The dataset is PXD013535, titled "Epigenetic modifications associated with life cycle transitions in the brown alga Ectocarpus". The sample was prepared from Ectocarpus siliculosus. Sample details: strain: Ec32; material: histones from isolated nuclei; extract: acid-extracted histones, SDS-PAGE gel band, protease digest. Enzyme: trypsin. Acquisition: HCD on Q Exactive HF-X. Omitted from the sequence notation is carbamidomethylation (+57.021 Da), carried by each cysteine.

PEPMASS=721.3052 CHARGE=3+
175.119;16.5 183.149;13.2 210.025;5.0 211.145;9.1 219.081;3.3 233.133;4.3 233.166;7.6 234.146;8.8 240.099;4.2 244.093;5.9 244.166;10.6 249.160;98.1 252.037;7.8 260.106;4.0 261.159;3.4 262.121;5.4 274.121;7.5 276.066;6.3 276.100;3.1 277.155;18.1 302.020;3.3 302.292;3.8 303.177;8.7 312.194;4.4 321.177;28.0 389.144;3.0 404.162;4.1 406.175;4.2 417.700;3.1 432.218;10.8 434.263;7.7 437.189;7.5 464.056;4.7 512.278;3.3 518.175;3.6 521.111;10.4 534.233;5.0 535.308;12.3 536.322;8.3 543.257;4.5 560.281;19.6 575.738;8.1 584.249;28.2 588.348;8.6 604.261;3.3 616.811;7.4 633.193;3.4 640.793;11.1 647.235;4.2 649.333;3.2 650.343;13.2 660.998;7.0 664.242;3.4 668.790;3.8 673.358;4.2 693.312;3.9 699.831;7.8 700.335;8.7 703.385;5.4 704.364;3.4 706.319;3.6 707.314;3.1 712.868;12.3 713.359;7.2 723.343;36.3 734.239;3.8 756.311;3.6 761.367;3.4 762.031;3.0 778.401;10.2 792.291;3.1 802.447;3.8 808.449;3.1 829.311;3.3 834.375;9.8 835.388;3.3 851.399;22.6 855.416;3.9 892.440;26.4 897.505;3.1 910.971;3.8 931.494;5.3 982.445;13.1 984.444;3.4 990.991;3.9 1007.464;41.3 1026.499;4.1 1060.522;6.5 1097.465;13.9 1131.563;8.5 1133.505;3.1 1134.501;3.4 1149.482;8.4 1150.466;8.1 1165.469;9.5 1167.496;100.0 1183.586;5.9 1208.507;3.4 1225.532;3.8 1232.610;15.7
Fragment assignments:
723.343 → y_5
851.399 → y_6
560.281 → y_4
175.119 → y_1
1097.465 → y_8
982.445 → y_7
432.218 → y_3
834.375 → y_6-NH3
303.177 → y_2
274.121 → b_3-H2O
534.233 → b_5
543.257 → y_4-NH3
406.175 → b_4
404.162 → int QM(ox)Q
668.790 → y_10-NH3 2+
1225.532 → y_9
706.319 → y_5-NH3
1208.507 → y_9-NH3
664.242 → b_6-NH3
604.261 → y_9-H2O 2+
792.291 → b_7-NH3
389.144 → b_4-NH3
Assignment: GSFNQM(ox)QQQDMQYQEQR 99%
Modifications: oxidation on M6
Monoisotopic mass: 2160.8953 Da
Error: -0.7 ppm
Protein: Uncharacterized protein (Esi_0245_0008, D7FT52)
Position in protein: 74-90
Measured neutral mass: 2160.894 Da
Order taken from the database: G1-N4, M6-Q8